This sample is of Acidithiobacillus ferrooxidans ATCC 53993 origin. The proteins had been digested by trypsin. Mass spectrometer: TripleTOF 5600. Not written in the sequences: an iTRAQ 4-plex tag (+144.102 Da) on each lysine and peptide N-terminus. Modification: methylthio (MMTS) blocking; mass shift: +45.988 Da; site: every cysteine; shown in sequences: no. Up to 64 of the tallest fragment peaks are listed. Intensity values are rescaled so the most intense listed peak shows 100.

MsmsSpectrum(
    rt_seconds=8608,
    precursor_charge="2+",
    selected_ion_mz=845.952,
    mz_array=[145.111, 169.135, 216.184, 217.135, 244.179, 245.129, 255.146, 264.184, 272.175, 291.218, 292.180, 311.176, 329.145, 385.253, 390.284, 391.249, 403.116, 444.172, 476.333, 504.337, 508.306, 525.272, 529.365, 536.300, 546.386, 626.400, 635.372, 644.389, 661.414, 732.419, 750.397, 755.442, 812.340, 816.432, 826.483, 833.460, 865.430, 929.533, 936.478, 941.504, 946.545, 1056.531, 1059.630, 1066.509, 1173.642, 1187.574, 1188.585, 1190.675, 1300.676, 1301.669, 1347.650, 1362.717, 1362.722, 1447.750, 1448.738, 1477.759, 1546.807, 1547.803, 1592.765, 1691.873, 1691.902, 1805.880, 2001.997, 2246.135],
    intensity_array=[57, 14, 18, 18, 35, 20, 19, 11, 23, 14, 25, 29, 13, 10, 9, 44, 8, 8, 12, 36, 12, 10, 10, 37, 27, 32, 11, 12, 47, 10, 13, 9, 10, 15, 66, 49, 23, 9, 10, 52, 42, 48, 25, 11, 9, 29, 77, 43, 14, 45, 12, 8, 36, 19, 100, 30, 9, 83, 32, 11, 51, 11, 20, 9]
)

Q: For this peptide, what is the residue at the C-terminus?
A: R, arginine.

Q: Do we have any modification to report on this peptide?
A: Negative.

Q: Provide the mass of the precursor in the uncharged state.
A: By the relation M = (m/z − 1.00728) × 2, M is 1689.889 Da.

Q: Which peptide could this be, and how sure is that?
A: VFIMDDAEQLLPR (99%)

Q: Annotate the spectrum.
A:
272.175,y2
385.253,y3
626.400,y5
755.442,y6
826.483,y7
941.504,y8
1056.531,y9
1187.574,y10
1300.676,y11
1447.750,y12
244.179,b1
391.249,b2
504.337,b3
635.372,b4
750.397,b5
865.430,b6
936.478,b7
255.146,y2-NH3
216.184,a1
476.333,a3
329.145,int AEQ
444.172,int DAEQ
145.111,whole tag

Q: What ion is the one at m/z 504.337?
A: mz=504.337; ion=b3; description=the first 3 residues (VFI), charge 1+